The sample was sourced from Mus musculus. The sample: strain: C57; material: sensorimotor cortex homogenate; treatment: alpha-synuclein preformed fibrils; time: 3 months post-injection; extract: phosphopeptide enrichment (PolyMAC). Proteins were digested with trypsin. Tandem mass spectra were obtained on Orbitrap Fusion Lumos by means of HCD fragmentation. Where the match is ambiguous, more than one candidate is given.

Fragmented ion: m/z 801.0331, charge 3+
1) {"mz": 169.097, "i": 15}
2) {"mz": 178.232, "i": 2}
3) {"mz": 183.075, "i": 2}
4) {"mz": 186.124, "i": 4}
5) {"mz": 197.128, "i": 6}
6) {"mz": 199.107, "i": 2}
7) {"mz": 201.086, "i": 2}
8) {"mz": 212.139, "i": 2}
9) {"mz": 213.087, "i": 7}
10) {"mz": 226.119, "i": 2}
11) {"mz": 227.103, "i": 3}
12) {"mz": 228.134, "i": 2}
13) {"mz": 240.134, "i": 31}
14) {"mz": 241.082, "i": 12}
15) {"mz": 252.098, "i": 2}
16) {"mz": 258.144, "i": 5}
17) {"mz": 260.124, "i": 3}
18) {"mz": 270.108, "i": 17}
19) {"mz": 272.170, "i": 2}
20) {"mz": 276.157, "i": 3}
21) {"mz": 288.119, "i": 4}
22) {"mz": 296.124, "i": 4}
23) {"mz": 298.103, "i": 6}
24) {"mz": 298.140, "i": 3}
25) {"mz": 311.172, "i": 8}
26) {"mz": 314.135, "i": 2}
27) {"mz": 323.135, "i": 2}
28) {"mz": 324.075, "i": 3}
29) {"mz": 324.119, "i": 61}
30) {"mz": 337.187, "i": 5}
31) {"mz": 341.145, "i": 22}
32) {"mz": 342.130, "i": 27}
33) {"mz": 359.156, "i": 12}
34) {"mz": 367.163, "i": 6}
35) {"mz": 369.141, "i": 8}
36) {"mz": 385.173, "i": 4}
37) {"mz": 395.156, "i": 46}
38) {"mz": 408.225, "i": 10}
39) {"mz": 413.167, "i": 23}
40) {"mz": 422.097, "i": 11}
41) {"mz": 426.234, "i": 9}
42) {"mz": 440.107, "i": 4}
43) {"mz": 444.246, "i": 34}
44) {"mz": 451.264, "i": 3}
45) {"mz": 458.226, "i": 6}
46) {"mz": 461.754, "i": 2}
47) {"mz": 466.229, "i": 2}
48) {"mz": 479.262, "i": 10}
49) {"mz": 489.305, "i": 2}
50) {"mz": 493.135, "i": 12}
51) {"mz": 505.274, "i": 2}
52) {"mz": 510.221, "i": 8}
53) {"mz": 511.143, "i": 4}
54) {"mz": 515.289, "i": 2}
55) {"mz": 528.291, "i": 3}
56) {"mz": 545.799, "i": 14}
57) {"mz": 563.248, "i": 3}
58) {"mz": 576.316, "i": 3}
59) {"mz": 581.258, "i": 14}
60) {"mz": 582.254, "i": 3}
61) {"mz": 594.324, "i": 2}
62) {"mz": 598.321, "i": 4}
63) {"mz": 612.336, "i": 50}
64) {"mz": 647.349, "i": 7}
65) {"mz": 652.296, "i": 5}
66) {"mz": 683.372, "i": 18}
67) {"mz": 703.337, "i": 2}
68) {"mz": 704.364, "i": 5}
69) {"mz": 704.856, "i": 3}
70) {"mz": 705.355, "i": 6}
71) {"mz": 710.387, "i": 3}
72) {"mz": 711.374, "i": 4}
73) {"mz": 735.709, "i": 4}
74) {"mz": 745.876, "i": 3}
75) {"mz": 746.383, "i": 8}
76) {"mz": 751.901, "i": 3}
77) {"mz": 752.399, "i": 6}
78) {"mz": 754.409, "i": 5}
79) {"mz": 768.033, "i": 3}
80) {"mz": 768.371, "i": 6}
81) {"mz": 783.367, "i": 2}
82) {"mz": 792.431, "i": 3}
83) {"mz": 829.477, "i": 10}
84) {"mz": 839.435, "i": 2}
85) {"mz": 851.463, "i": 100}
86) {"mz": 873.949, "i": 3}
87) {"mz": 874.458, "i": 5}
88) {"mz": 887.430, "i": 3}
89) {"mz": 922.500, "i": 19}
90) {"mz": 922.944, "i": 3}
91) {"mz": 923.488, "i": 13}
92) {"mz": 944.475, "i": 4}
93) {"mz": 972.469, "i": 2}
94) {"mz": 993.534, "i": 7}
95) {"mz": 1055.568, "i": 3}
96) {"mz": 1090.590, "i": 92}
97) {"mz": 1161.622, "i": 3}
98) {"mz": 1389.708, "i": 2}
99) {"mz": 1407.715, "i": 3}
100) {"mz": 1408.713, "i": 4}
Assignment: DPDHDPVKT[Phospho]KVS[Phospho]APAADPKPR
Probability correct: 85%
Close rivals: none of these [15%]
Mods: phosphorylation on T9 and phosphorylation on S12; Formula: C97H159N29O38P2; Calculated monoisotopic mass: 2400.0876 Da; Error: -4.2 ppm; Matched intensity: 34%; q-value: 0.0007; From protein: cAMP-dependent protein kinase catalytic subunit PRKX (Prkx, Q922R0); Location: 13-33; Taxon: Mus musculus; Precursor neutral mass: 2400.077 Da; Order not fixed by the main ion series: D1-P2, D3-S12, D17-K19, P20-R21
Explained peaks:
y8 851.463
y11-H3PO4 1090.590
y5 612.336
y9 922.500
y6 683.372
y11-H3PO4^2+ 545.799
y8^2+ 426.234
b2 213.087
parent-H3PO4^3+ 768.371
y7 754.409
y9^2+ 461.754
y5-H2O 594.324
y2 272.170